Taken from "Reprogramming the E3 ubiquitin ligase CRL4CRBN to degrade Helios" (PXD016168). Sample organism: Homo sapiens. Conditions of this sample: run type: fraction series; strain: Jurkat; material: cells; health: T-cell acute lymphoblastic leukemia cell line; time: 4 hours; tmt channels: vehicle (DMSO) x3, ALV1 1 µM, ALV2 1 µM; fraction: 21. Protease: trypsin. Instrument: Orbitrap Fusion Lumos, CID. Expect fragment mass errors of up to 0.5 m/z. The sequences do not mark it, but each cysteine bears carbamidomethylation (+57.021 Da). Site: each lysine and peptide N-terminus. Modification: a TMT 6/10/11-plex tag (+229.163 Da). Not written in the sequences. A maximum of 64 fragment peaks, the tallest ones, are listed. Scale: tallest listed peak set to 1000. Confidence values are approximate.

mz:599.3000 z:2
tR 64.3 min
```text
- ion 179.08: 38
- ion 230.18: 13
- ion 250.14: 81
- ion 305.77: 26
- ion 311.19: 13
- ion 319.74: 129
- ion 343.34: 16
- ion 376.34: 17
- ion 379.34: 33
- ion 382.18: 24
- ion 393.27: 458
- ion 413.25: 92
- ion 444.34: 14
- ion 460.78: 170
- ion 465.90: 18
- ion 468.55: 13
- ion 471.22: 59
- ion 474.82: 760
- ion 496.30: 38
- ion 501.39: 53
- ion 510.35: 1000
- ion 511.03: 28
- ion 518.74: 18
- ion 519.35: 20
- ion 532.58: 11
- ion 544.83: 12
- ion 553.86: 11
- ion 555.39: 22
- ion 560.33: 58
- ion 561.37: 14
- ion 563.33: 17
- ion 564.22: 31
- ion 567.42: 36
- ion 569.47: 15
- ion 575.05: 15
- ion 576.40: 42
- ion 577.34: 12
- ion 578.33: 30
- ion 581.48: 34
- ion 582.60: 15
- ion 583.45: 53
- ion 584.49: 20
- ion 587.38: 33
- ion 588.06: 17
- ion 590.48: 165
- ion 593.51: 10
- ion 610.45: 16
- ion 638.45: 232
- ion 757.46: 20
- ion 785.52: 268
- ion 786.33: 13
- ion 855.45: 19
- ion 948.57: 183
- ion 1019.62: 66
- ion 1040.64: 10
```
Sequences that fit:
1) ITGHFYAC - almost certain, 99%
Modifications: only the fixed ones
Molecular formula: C52[13C]4H81N12[15N]O14S
Calculated monoisotopic mass: 1196.5851 Da
Error: +0.3 ppm
Backbone bonds with an ion: 5 of 7
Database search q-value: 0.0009
Protein match: Insulin-like growth factor 2 mRNA-binding protein 3 (IGF2BP3, O00425)
Protein positions: 539-546
Peptide ends: one end was not made by the enzyme
Marked peaks:
ion	m/z
y1	179.08
y2	250.14
y3	413.25
y4	560.33
b3	501.39
b4	638.45
b4++	319.74
b5	785.52
b5++	393.27
b6	948.57
b6++	474.82
b7	1019.62
b7++	510.35
prec-H2O++	590.48
y4 isotope	561.37
b5 isotope	786.33